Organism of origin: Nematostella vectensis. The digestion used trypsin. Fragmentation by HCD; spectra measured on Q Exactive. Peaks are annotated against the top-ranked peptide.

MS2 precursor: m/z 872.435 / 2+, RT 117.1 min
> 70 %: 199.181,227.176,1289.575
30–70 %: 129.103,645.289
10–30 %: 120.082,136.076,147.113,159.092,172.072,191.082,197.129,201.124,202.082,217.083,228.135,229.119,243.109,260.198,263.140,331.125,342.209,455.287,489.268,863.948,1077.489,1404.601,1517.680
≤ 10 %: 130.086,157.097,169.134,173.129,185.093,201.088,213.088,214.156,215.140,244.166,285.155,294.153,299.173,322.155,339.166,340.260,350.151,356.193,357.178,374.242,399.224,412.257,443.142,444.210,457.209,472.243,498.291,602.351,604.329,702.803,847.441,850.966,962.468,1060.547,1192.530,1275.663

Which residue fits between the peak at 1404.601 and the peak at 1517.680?
Here the gap is 113.079, a match for leucine or isoleucine (L/I) with its residue mass of 113.084.

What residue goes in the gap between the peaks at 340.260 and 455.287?
The interval measures 115.027 and matches aspartate (D), residue mass 115.027.

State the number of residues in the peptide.
Residue count: 15.

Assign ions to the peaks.
147.113: y1
260.198: y2
374.242: y3
489.268: y4
602.351: y5
847.441: y7
962.468: y8
1077.489: y9
1192.530: y10
1289.575: y11
645.289: y11++
1404.601: y12
702.803: y12++
1517.680: y13
227.176: b2
340.260: b3
455.287: b4
129.103: y1-H2O
130.086: y1-NH3
472.243: y4-NH3
199.181: a2
185.093: int DP-CO
201.124: int LD-CO
213.088: int DP
228.135: int NL
229.119: int LD
443.142: int DPDD

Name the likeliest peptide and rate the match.
LLLDPDDDNMIDNLK (very high, 99%)

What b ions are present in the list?
b2, b3 and b4.

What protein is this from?
procollagen-proline 3-dioxygenase (NEMVEDRAFT_v1g182009, A7RU51), residues 141 to 155.

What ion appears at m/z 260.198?
The ion observed at m/z 260.198 is y2. It represents the last 2 residues (LK), charge 1+.

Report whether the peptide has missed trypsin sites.
No missed cleavages.